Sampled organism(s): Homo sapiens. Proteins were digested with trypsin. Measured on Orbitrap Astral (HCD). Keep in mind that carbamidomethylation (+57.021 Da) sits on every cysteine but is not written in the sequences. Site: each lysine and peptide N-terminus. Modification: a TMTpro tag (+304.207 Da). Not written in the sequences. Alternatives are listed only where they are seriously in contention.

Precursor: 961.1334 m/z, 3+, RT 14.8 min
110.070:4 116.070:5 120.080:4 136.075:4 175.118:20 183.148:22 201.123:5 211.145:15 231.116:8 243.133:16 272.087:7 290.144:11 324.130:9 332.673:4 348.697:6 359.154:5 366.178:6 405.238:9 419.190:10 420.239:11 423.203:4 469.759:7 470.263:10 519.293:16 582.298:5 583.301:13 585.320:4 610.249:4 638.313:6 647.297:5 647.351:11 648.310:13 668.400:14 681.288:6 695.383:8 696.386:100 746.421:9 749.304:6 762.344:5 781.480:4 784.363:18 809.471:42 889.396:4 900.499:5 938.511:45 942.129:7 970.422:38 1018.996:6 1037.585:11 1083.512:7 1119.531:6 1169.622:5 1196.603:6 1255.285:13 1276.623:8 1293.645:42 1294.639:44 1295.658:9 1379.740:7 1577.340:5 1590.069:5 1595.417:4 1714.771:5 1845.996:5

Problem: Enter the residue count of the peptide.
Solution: It contains 22 residues.

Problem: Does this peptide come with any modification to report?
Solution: None.

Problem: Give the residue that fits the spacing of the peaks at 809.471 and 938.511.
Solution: The match is glutamate (E): gap 129.040, residue mass 129.043.

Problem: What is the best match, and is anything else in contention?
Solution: DYIIEVMDSSMPLIGEHVEEDR
Confidence in the match: secure

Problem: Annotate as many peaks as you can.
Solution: 110.070 imm. H, 136.075 imm. Y, 175.118 y1+, 183.148 internal-PL-CO, 211.145 internal-PL, 231.116 internal-VM, 243.133 internal-IE, 290.144 y2+, 324.130 internal-GEH, 366.178 internal-EHV, 419.190 y3+, 420.239 b1+, 583.301 b2+, 638.313 y11-H2O++, 647.297 y5+, 647.351 internal-PLIGEH, 668.400 a3+, 696.386 b3+, 781.480 a4+, 784.363 y6+, 809.471 b4+, 938.511 b5+, 970.422 y8+, 1037.585 b6+, 1083.512 y9+, 1196.603 y10+, 1276.623 y11-NH3+, 1293.645 y11+, 1294.639 y11+ iso1

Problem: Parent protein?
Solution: Synapsin-3 (SYN3, O14994), residues 361 to 382.